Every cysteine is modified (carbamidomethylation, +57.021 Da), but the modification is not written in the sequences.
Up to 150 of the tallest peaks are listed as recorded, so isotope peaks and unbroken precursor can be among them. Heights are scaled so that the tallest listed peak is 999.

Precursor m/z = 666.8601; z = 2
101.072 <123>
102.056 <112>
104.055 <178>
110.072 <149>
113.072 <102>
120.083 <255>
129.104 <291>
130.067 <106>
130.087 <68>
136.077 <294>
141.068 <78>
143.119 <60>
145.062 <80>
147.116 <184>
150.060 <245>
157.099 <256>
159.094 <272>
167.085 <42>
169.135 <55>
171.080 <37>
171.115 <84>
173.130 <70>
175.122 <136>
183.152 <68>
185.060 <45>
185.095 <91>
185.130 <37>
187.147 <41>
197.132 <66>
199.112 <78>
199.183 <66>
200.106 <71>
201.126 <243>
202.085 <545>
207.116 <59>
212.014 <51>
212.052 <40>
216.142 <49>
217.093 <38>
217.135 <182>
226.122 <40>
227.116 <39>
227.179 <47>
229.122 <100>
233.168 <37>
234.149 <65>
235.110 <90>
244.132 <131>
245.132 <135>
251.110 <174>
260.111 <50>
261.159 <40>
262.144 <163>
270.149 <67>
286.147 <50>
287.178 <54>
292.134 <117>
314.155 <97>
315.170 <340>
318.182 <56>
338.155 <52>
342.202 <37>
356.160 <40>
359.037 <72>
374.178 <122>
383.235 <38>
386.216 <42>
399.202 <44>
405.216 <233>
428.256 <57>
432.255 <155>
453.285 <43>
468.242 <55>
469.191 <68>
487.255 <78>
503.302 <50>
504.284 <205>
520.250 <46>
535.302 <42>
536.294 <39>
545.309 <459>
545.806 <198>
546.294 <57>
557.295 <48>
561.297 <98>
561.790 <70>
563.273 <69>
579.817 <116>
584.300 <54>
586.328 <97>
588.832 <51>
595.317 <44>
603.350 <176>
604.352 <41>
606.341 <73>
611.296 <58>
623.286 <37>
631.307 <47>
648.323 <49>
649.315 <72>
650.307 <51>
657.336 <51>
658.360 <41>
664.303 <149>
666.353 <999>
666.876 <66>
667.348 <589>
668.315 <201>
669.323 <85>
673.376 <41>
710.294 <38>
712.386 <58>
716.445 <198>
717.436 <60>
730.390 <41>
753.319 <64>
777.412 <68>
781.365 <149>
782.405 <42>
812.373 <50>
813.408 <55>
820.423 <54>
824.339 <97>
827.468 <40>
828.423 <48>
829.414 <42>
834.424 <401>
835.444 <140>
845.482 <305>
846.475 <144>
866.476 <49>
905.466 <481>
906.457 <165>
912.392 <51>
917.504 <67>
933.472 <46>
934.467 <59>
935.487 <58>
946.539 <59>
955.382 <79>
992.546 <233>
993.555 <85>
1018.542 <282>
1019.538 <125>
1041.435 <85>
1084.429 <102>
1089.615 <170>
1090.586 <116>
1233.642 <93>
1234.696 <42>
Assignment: SNIIAGITGMAER
Certainty: secure, 99%
Alternative assignments: n/a
Bonds covered: 8 of 12 | Source protein: Fatty acid CoA ligase Acsl3 (ACSL3, O95573) | Species: Homo sapiens | Observed mass: 1331.706 Da | Cleavage: one end was not made by the enzyme | Residues the ladder does not order: S1-N2, I7-T8, M10-E12
Interpreted peaks: 202.085 -> b2, 905.466 -> y9, 834.424 -> y8, 315.170 -> b3, 1018.542 -> y10, 104.055 -> imm M, 175.122 -> y1, 1019.538 -> y10 isotope, 102.056 -> imm E, 563.273 -> y5, 777.412 -> y7, 428.256 -> b4, 287.178 -> a3, 260.111 -> internal GMA, 185.060 -> b2-NH3, 827.468 -> b9

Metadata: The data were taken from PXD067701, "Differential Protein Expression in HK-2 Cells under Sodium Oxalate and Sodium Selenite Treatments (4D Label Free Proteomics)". Organism(s): Homo sapiens. Sample conditions: strain: HK-2; material: cells. Peptides were generated by digestion with trypsin. Acquired on Q Exactive with HCD.